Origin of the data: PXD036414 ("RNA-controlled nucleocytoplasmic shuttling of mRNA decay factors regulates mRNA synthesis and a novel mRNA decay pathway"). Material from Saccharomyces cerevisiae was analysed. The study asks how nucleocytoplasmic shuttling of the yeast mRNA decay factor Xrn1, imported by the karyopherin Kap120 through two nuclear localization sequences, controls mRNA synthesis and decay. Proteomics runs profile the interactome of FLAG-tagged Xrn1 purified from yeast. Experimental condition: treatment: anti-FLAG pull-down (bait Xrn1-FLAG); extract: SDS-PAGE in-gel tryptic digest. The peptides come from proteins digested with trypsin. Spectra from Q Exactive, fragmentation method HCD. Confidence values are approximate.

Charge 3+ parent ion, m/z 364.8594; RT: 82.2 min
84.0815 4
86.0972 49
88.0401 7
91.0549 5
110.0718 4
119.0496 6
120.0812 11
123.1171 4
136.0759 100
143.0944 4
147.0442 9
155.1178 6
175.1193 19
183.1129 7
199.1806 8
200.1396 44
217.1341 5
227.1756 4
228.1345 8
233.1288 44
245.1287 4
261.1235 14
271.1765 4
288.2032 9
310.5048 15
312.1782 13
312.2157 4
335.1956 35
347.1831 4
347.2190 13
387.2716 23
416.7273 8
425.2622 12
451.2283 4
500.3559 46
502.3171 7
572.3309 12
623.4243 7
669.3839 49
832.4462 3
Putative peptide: YPYPFIHR
Reliability: 99%
Mods: none; Calculated monoisotopic mass: 1091.5553 Da; Precursor error: +1.0 ppm; Share of listed intensity explained: 63%; Precursor neutral mass: 1091.556 Da
Peak identities: 136.08 [imm. Y]; 669.38 [y5]; 86.10 [imm. L/I]; 233.13 [a2]; 335.20 [y5²⁺]; 175.12 [y1]; 310.50 [y7³⁺]; 261.12 [b2]; 312.18 [y2]; 425.26 [y3]; 572.33 [y4]; 120.08 [imm. F]; 416.73 [y6²⁺]; 217.13 [internal PF-CO]; 110.07 [imm. H]; 245.13 [internal PF]; 832.45 [y6]